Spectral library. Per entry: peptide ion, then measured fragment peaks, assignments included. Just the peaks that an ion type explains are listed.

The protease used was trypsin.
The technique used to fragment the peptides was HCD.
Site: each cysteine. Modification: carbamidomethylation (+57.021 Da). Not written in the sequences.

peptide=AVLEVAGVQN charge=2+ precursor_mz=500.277
mz 101.071 int 25 assignment imm Q
mz 133.061 int 100 assignment y1
mz 143.118 int 49 assignment a2
mz 171.113 int 49 assignment b2
mz 228.134 int 32 assignment int(VAG)
mz 243.109 int 49 assignment y2-H2O
mz 244.093 int 52 assignment y2-NH3
mz 261.119 int 43 assignment y2
mz 284.197 int 23 assignment b3
mz 285.155 int 12 assignment int(GVQ)
mz 300.155 int 9 assignment int(EVA)
mz 327.202 int 8 assignment int(VAGV)
mz 342.202 int 24 assignment int(VLE)
mz 356.192 int 12 assignment int(AGVQ)
mz 357.176 int 6 assignment int(EVAG)
mz 385.244 int 9 assignment a4
mz 413.239 int 46 assignment b4
mz 417.209 int 6 assignment y4
mz 488.246 int 11 assignment y5
mz 512.307 int 11 assignment b5
mz 612.370 int 9 assignment a7
mz 640.365 int 35 assignment b7
Match confidence: 99%

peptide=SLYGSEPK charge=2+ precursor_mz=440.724
mz 129.102 int 28 assignment y1-H2O
mz 130.086 int 5 assignment y1-NH3
mz 136.076 int 37 assignment imm Y
mz 147.113 int 10 assignment y1
mz 173.128 int 100 assignment a2
mz 201.123 int 13 assignment b2
mz 226.155 int 10 assignment y2-H2O
mz 244.165 int 50 assignment y2
mz 308.124 int 4 assignment int(YGS)
mz 355.198 int 4 assignment y3-H2O
mz 371.156 int 9 assignment int(GSEP)
mz 460.240 int 5 assignment y4
mz 517.261 int 30 assignment y5
mz 680.324 int 67 assignment y6
Match confidence: 99%

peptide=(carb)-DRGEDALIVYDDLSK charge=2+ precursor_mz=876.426
mz 147.113 int 15 assignment y1
mz 216.134 int 7 assignment y2-H2O
mz 234.145 int 37 assignment y2
mz 315.141 int 5 assignment b2
mz 347.229 int 20 assignment y3
mz 394.124 int 14 assignment int(YDD)
mz 457.222 int 7 assignment b8 2+
mz 462.256 int 22 assignment y4
mz 493.192 int 9 assignment int(VYDD)
mz 506.756 int 7 assignment b9 2+
mz 577.282 int 16 assignment y5
mz 599.205 int 8 assignment b5-NH3
mz 616.231 int 29 assignment b5
mz 670.242 int 5 assignment b6-NH3
mz 687.269 int 5 assignment b6
mz 740.345 int 34 assignment y6
mz 772.359 int 3 assignment a7
mz 783.324 int 4 assignment b7-NH3
mz 797.409 int 18 assignment y14 2+
mz 800.353 int 26 assignment b7
mz 821.403 int 3 assignment y7-H2O
mz 839.413 int 31 assignment y7
mz 867.420 int 9 assignment p-H2O 2+
mz 867.912 int 100 assignment p-NH3 2+
mz 885.441 int 7 assignment a8
mz 896.409 int 11 assignment b8-NH3
mz 913.436 int 56 assignment b8
mz 952.496 int 10 assignment y8
mz 984.508 int 7 assignment a9
mz 995.478 int 10 assignment b9-NH3
mz 1012.504 int 41 assignment b9
mz 1065.579 int 5 assignment y9
mz 1136.618 int 21 assignment y10
mz 1147.571 int 4 assignment a10
mz 1158.543 int 3 assignment b10-NH3
mz 1175.567 int 12 assignment b10
mz 1273.568 int 8 assignment b11-NH3
mz 1290.593 int 17 assignment b11
mz 1388.593 int 18 assignment b12-NH3
mz 1405.619 int 44 assignment b12
mz 1437.707 int 4 assignment y13
mz 1501.675 int 9 assignment b13-NH3
mz 1518.702 int 15 assignment b13
mz 1588.711 int 6 assignment b14-NH3
mz 1605.731 int 10 assignment b14
Match confidence: 85%